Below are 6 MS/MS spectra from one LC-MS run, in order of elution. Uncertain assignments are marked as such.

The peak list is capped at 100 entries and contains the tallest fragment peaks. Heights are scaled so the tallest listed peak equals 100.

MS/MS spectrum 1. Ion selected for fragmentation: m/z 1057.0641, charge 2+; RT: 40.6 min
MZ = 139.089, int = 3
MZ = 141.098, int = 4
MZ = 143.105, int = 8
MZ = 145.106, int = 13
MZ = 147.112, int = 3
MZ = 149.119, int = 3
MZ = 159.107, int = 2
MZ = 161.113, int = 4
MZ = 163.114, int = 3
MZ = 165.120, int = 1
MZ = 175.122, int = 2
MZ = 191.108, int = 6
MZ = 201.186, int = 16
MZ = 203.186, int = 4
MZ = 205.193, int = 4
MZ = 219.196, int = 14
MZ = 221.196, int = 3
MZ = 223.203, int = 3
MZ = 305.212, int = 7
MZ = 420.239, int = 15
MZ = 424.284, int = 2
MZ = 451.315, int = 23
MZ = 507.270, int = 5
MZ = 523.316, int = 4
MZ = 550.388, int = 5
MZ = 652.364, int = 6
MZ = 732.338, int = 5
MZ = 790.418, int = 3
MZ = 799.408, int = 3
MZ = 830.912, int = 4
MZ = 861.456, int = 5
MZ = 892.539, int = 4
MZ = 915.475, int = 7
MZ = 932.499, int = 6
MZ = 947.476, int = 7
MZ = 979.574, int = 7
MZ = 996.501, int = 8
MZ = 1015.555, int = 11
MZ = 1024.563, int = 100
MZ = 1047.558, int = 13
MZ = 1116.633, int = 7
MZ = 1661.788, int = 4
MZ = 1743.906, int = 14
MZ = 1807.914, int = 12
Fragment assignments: 451.32 [y1 +K[+304.2054]]; 550.39 [y2 +V]; 892.54 [y6]; 979.57 [y7 +S]; 1116.63 [y8 +H]; 420.24 [b1 +[+304.2054]-D]; 507.27 [b2 +S]; 996.50 [b7]; 732.34 [b12(2+)]; 1661.79 [b14 +VV]; 790.42 [b5-64]; 861.46 [b6-64]; 932.50 [b7-64]; 1024.56 [parent-64(2+)]; 1047.56 [parent-18(2+)]; 305.21 [tag ion]
Possible sequences:
#1 [+304.2054]-DSLSM[+15.9949]AAHSGGEVVK[+304.2054] at M+1, near certain
Calculated mass: 2111.1142 Da

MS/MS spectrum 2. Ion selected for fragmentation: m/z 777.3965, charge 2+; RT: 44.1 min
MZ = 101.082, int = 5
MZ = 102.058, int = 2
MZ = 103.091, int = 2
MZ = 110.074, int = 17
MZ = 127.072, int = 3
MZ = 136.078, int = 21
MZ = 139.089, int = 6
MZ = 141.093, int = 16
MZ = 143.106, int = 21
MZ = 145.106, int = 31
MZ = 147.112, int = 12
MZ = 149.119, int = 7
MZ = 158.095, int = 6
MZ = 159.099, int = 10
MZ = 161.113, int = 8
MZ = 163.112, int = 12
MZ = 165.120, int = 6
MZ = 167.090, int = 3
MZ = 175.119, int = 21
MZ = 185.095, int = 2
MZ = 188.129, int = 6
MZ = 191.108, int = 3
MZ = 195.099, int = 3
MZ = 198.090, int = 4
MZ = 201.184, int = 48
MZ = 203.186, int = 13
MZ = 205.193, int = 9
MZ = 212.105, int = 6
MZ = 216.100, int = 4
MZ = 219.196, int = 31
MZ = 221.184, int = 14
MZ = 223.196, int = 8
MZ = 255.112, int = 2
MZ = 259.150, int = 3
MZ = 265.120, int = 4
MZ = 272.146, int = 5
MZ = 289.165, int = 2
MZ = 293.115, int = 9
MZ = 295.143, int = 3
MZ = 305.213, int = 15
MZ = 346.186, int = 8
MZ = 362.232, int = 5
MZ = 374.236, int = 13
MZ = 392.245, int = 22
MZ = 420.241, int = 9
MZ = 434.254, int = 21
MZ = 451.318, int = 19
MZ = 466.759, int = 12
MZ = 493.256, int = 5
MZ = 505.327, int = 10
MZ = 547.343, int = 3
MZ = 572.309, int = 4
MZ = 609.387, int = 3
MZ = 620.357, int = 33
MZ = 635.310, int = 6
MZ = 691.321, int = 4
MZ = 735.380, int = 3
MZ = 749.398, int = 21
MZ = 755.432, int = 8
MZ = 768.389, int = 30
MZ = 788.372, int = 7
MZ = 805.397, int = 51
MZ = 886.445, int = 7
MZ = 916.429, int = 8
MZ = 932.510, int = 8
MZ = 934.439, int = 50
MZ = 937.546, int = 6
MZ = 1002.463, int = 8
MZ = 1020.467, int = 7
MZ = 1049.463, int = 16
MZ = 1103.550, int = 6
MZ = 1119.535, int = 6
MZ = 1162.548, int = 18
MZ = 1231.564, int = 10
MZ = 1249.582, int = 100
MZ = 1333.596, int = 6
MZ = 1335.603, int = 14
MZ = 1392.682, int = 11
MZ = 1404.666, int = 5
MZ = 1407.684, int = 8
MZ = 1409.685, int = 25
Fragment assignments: 175.12 [y1 +R]; 289.17 [y2 +N]; 346.19 [y3 +G]; 493.26 [y4 +F]; 805.40 [y7 +PNT]; 934.44 [y8 +E]; 1049.46 [y9 +D]; 1162.55 [y10 +L]; 392.25 [b1 +[+304.2054]-S]; 505.33 [b2 +L]; 620.36 [b3 +D]; 749.40 [b4 +E]; 158.10 [y1-17]; 691.32 [y6-17]; 788.37 [y7-17]; 916.43 [y8-18]; 768.39 [parent-18(2+)]; 305.21 [tag ion]
Possible sequences:
#1 [+304.2054]-SLDEPNTFGNR, near certain
Calculated mass: 1552.7788 Da

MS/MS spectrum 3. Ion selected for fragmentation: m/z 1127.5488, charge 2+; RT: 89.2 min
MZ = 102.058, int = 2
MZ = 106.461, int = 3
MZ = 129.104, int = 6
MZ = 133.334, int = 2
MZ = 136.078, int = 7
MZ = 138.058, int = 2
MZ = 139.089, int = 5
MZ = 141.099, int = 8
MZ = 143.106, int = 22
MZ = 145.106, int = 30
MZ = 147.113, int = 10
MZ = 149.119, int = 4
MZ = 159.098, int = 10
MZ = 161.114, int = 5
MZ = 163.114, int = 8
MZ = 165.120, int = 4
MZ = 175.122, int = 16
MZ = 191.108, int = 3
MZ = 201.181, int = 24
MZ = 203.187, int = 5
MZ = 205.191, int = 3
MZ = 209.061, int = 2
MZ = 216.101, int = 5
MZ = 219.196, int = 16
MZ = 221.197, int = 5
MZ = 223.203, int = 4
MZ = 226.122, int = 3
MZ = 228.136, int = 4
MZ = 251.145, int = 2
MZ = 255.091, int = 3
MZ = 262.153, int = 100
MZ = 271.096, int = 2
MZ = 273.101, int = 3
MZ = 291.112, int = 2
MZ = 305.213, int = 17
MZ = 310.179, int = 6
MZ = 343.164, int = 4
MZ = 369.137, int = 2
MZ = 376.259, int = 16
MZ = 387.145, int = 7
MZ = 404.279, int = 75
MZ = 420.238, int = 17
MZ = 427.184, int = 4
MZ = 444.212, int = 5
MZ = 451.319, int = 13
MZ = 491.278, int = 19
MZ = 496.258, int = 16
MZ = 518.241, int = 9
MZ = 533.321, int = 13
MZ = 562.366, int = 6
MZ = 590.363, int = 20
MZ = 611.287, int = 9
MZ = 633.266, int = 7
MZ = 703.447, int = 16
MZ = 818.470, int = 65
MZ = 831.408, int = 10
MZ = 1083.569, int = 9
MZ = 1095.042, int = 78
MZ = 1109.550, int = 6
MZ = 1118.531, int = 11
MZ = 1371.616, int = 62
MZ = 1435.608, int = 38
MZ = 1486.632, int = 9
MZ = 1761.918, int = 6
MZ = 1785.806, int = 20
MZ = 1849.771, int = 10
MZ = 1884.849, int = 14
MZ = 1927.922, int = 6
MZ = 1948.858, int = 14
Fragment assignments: 175.12 [y1 +R]; 262.15 [y2 +S]; 1435.61 [y13]; 1849.77 [y16 +WLD]; 404.28 [b1 +[+304.2054]-V]; 590.36 [b2 +W]; 703.45 [b3 +L]; 818.47 [b4 +D]; 1371.62 [y13-64]; 1486.63 [y14-64]; 1785.81 [y16-64]; 562.37 [a2]; 1095.04 [parent-64(2+)]; 1118.53 [parent-17(2+)]; 444.21 [int(NEIS)]; 305.21 [tag ion]
Possible sequences:
#1 [+304.2054]-VWLDPNEGNEISM[+15.9949]AN[+0.9840]SR at M+1, toss-up

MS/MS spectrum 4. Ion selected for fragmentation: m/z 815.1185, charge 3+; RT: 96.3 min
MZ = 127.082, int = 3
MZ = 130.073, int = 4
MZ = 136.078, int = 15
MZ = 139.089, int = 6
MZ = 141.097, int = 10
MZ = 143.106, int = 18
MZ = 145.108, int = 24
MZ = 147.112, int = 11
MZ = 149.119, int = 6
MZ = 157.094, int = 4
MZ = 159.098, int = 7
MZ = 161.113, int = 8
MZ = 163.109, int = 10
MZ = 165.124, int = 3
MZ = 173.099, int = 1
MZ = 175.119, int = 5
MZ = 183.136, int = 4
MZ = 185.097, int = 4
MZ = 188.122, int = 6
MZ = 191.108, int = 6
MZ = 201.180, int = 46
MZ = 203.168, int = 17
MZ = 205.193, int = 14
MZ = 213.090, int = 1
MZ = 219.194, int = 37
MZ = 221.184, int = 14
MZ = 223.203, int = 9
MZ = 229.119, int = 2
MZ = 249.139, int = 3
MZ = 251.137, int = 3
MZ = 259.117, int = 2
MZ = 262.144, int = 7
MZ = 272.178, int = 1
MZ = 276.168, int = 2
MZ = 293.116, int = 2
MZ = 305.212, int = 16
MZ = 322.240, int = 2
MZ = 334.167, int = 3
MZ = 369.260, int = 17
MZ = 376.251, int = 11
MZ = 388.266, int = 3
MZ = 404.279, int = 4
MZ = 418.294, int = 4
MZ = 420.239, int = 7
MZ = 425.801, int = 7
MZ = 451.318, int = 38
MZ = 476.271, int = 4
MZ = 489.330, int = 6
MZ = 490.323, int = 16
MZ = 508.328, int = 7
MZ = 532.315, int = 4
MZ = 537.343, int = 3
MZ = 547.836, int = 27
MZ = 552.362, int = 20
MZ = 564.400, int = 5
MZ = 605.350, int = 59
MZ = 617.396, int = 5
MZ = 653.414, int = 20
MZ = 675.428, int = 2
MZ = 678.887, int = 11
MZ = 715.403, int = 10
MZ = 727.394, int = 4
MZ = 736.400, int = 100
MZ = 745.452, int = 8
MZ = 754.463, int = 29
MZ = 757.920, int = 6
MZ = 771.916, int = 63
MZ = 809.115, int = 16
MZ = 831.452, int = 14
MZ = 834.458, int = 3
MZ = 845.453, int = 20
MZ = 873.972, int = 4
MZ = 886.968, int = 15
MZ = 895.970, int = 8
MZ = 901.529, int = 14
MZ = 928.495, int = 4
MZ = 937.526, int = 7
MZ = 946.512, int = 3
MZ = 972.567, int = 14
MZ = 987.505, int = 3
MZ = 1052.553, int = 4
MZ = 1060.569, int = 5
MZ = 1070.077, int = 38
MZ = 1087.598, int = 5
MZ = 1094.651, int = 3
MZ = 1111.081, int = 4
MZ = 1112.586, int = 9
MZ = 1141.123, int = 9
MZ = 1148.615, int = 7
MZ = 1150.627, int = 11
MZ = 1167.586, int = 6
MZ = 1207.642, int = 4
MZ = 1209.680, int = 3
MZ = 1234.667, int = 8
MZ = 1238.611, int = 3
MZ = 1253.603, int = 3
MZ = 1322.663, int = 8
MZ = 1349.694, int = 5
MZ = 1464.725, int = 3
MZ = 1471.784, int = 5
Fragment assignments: 451.32 [y1 +K[+304.2054]]; 552.36 [y2 +T]; 653.41 [y3 +T]; 754.46 [y4 +T]; 901.53 [y5 +F]; 972.57 [y6 +A]; 1087.60 [y7 +D]; 1234.67 [y8 +F]; 1349.69 [y9 +D]; 1464.73 [y10 +D]; 369.26 [b1(2+) +[+304.2054]-K[+304.2054]]; 425.80 [b2(2+) +L]; 490.32 [b3(2+) +E]; 1094.65 [b4 +D]; 547.84 [b4(2+)]; 1209.68 [b5 +D]; 605.35 [b5(2+)]; 678.89 [b6(2+) +F]; 1471.78 [b7 +D]; 736.40 [b7(2+)]; 771.92 [b8(2+) +A]; 845.45 [b9(2+) +F]; 895.97 [b10(2+) +T]; 946.51 [b11(2+) +T]; 727.39 [b7-18(2+)]; 886.97 [b10-18(2+)]; 809.12 [parent-18(3+)]; 305.21 [tag ion]
Possible sequences:
#1 [+304.2054]-K[+304.2054]LEDDFDAFTTTK[+304.2054], likely

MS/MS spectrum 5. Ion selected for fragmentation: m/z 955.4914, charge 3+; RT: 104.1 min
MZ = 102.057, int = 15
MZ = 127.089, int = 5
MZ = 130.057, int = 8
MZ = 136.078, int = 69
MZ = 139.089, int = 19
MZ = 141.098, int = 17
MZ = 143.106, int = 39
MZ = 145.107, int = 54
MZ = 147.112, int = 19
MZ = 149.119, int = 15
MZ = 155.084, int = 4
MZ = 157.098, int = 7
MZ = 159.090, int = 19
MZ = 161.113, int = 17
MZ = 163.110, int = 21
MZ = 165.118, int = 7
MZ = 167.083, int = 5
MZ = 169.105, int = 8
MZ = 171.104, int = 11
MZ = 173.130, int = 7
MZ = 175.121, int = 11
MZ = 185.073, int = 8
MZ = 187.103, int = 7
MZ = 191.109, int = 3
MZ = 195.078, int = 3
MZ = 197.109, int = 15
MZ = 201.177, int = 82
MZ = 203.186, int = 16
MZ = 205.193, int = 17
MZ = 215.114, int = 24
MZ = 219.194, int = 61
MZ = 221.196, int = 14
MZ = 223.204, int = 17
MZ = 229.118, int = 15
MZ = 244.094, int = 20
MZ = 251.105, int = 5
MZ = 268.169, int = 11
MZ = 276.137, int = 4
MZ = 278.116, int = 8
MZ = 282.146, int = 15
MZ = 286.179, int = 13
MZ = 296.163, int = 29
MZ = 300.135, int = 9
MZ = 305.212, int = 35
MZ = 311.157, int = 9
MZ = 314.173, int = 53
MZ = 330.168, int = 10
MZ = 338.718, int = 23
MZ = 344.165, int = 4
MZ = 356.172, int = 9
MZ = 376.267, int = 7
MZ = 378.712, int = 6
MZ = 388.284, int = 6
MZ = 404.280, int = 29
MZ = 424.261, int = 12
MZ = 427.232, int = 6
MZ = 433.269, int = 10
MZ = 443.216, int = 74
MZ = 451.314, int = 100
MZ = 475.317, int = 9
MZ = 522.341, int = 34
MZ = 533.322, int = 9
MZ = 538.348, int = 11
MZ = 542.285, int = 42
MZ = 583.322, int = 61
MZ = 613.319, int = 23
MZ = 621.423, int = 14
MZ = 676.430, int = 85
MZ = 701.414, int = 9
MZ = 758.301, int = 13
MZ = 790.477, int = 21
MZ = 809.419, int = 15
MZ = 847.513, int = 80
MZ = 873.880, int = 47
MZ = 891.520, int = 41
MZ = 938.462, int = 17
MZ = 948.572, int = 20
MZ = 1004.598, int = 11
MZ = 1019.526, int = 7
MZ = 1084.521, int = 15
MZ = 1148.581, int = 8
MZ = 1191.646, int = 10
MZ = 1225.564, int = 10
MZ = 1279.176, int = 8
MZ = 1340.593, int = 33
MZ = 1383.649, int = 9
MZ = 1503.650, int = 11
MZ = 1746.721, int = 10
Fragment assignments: 451.31 [y1 +K[+304.2054]]; 676.43 [y3 +PQ]; 338.72 [y3(2+)]; 790.48 [y4 +N]; 891.52 [y5 +T]; 1004.60 [y6 +I]; 583.32 [b2 +[+304.2054]-FM]; 809.42 [b4 +PE]; 938.46 [b5 +E]; 1340.59 [b9]; 1503.65 [b10 +Y]; 1746.72 [b12 +NE]; 136.08 [Imm-Y]; 305.21 [tag ion]
Possible sequences:
#1 [+304.2054]-FMPEEGTDEYNELITNPQK[+304.2054] at M+1, very likely
Calculated mass: 2862.4207 Da

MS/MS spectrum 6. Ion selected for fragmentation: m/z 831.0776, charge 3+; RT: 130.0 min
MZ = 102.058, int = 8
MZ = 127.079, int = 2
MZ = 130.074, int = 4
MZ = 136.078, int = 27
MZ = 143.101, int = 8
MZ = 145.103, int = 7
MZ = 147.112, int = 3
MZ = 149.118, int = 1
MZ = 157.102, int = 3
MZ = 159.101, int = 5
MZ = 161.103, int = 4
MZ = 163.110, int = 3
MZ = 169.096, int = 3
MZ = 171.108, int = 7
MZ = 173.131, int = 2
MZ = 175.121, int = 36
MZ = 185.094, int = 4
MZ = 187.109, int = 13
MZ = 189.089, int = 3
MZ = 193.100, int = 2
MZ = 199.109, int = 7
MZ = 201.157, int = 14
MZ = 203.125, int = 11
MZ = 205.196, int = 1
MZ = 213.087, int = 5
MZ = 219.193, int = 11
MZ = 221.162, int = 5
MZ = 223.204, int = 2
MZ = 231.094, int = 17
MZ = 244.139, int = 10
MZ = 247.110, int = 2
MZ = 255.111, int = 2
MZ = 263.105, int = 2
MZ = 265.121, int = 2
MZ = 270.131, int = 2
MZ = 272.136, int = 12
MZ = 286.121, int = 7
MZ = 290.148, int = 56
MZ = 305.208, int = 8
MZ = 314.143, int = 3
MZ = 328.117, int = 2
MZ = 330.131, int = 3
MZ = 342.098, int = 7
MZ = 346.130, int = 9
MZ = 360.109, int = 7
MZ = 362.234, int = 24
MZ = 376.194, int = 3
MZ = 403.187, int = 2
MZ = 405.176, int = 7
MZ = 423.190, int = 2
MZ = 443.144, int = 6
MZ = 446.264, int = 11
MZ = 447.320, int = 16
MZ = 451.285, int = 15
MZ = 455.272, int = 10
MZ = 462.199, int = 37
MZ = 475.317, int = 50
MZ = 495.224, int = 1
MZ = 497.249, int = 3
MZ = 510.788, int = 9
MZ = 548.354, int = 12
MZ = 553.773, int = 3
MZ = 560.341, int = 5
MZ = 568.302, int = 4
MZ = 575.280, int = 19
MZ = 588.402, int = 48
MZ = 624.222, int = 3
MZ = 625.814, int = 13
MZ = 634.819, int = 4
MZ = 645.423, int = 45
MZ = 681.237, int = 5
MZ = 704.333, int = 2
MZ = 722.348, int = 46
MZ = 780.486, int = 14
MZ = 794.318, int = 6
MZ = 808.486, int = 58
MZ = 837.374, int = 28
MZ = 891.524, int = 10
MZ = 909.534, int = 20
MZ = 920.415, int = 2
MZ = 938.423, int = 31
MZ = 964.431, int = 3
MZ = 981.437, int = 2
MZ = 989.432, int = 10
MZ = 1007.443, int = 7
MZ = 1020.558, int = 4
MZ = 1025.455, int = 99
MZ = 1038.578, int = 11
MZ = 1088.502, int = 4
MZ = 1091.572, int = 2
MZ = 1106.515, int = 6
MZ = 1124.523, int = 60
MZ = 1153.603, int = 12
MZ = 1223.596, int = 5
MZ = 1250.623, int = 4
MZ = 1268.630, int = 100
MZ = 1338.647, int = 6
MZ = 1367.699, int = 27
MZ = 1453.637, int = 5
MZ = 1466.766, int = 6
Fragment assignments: 175.12 [y1 +R]; 290.15 [y2 +N[+0.9840]]; 405.18 [y3 +D]; 462.20 [y4 +G]; 575.28 [y5 +I]; 722.35 [y6 +F]; 837.37 [y7 +D]; 938.42 [y8 +T]; 1025.46 [y9 +S]; 1124.52 [y10 +V]; 1223.60 [y11 +V]; 1453.64 [y13 +DD]; 362.23 [b1 +[+304.2054]-G]; 475.32 [b2 +I]; 588.40 [b3 +L]; 645.42 [b4 +G]; 808.49 [b5 +Y]; 909.53 [b6 +T]; 1038.58 [b7 +E]; 1153.60 [b8 +D]; 1268.63 [b9 +D]; 1367.70 [b10 +V]; 1466.77 [b11 +V]; 272.14 [y2-18]; 704.33 [y6-18]; 920.42 [y8-18]; 1007.44 [y9-18]; 1106.52 [y10-18]; 891.52 [b6-18]; 1020.56 [b7-18]; 1250.62 [b9-18]; 447.32 [a2]; 169.10 [int(VS-18)]; 187.11 [int(VS)]; 189.09 [int(ST)]; 247.11 [int(YT-18)]; 263.11 [int(DF)]; 265.12 [int(YT)]; 330.13 [int(DDV)]; 136.08 [Imm-Y]
Possible sequences:
#1 [+304.2054]-GILGYTEDDVVSTDFIGDN[+0.9840]R, near certain
Calculated mass: 2490.2069 Da

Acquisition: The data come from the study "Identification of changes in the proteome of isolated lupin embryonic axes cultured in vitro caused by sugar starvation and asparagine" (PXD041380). Organisms in this study: Lupinus albus and Lupinus mutabilis. The sample: material: embryonic axes; time: 96 h in vitro culture; medium: Heller medium. Proteolytic enzyme: trypsin. Spectrometer: Q Exactive.